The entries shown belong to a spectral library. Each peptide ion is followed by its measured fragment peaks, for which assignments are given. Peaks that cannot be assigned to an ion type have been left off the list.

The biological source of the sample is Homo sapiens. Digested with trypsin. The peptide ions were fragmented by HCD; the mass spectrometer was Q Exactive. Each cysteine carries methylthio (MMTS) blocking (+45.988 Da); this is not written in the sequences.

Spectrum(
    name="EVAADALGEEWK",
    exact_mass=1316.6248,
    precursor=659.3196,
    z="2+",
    MZ=[102.055, 115.087, 129.102, 130.086, 143.081, 143.118, 147.113, 159.077, 159.091, 171.113, 185.128, 187.072, 201.123, 211.108, 229.118, 258.108, 282.145, 300.156, 316.114, 316.163, 329.146, 333.192, 353.183, 371.193, 444.224, 462.232, 468.210, 539.245, 591.275, 648.299, 761.378, 832.410, 947.440, 1018.484, 1089.510],
    y=[123, 99, 128, 79, 111, 19, 130, 21, 114, 64, 24, 135, 999, 126, 269, 264, 274, 145, 100, 23, 58, 292, 32, 31, 115, 78, 105, 33, 24, 297, 149, 122, 91, 33, 66],
    annotation=["a1", "int AA-28", "y1-18", "y1-17", "int AA", "int VA-28", "y1", "int AD-28", "immonium W", "int VA", "int AL", "int AD", "a2", "b2-18", "b2", "int AAD", "b3-18", "b3", "int GEE", "y2-17", "int AADA", "y2", "b4-18", "b4", "y3-18", "y3", "b5-18", "b6-18", "y4", "y5", "y6", "y7", "y8", "y9", "y10"]
)
Estimated confidence: 0.99